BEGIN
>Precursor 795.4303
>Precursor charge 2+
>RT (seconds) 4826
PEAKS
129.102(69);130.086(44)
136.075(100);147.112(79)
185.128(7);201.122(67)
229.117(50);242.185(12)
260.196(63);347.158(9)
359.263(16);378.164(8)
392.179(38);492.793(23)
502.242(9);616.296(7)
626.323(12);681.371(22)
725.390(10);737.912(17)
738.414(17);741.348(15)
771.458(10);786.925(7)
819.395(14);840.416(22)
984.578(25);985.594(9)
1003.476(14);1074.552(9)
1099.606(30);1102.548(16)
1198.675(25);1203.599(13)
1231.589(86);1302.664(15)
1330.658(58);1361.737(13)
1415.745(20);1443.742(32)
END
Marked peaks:
129.10: y(1)-H2O
130.09: y(1)-NH3
136.08: immonium Y
147.11: y(1)
201.12: a(2)
229.12: b(2)
242.19: y(2)-H2O
260.20: y(2)
359.26: y(3)
378.16: internal YVD
392.18: b(3)
492.79: y(9) 2+
502.24: b(9) 2+
616.30: b(11) 2+
681.37: y(12) 2+
737.91: y(13) 2+
738.41: y(13) 2+ isotope
771.46: y(7)
819.40: b(7)
984.58: y(9)
1003.48: b(9)
1074.55: a(10)
1099.61: y(10)
1102.55: b(10)
1198.68: y(11)
1203.60: a(11)
1231.59: b(11)
1302.66: a(12)
1330.66: b(12)
1361.74: y(12)
1415.75: a(13)
1443.74: b(13)
Top hit: DLYVDGRPSVEVLK
Estimated confidence: firm
Modifications: none
Monoisotopic mass: 1588.8461 Da
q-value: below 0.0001

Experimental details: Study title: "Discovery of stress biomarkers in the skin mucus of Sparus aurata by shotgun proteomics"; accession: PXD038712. This sample is of Sparus aurata origin. Recorded for this sample: material: skin mucus; treatment: hypoxia. For digestion, trypsin was used. What were the spectra measured on? Q Exactive.